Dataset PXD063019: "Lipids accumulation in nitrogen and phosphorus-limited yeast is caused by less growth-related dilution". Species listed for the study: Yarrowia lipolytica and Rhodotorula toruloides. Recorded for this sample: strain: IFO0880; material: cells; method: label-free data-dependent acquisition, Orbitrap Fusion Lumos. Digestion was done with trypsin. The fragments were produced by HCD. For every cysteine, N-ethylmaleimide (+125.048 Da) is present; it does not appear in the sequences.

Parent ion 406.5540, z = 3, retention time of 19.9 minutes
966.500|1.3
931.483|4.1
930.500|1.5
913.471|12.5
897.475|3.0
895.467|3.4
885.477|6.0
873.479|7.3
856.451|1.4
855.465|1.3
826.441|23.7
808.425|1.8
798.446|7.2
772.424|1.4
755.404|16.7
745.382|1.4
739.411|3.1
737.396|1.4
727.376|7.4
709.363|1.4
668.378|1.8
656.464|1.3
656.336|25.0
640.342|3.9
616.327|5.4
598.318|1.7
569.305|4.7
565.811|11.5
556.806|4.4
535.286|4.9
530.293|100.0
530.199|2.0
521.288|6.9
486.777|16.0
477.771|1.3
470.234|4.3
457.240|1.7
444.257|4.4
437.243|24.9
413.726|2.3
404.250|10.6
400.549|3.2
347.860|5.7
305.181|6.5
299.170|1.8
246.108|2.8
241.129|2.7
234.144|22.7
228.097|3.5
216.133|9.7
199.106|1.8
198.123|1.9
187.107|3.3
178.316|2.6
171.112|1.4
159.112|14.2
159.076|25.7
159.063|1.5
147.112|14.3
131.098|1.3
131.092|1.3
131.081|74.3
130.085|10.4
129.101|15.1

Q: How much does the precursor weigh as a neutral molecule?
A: 1216.640 Da, from (m/z − 1.00728) × 3.

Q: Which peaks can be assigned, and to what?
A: y1 +K at 147.112, y2 +S at 234.144, y3 +A at 305.181, y4 +V at 404.250, y6 +PD at 616.327, y7 +R at 772.424, y8 +T at 873.479, y8 2+ at 437.243, y9 2+ +V at 486.777, y10 2+ +S at 530.293, y11 2+ +A at 565.811, b2 +SA at 159.076, b3 +S at 246.108, b9 at 913.471, b9 2+ at 457.240, y1-H2O at 129.101, y1-NH3 at 130.085, y2-H2O at 216.133, y6-H2O at 598.318, y7-NH3 at 755.404, y8-H2O at 855.465, y8-NH3 at 856.451, y9-H2O 2+ at 477.771, y10-H2O 2+ at 521.288, y11-H2O 2+ at 556.806, b3-H2O at 228.097, b9-H2O at 895.467, b10-H2O at 966.500, a2 at 131.081, a9 at 885.477, precursor-H2O 3+ at 400.549, int(SV-CO) at 159.112, int(VA) at 171.112, int(SV) at 187.107, int(SVTR) at 444.257, int(TRPD) at 470.234

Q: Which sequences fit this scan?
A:
1) SASVTRPDVASK (very high, 99%)

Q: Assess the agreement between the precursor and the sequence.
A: Calculation gives m/z 406.5543, hence an error of -0.8 ppm.

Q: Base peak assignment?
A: The ion observed at m/z 530.293 is y10 2+. It represents the last 10 residues (SVTRPDVASK), charge 2+.

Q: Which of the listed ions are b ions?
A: b2, b3 and b9.

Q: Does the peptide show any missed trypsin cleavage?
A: No missed cleavages.